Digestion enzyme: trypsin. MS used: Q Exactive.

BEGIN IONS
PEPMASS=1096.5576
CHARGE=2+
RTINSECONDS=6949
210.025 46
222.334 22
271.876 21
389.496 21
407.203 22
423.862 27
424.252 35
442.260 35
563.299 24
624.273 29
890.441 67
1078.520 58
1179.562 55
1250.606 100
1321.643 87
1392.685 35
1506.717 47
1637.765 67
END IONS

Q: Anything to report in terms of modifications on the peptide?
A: No.

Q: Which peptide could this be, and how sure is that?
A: IVGTAIMNAAATSTPTEGVMTR
Certainty: firm, 99%

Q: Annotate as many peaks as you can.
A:
407.203,y3
563.299,y5
890.441,y8
1078.520,y10
1179.562,y11
1250.606,y12
1321.643,y13
1392.685,y14
1506.717,y15
1637.765,y16
442.260,b5
424.252,b5-18

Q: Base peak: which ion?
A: At m/z 1250.606: y12, corresponding to the last 12 residues (ATSTPTEGVMTR), charge 1+.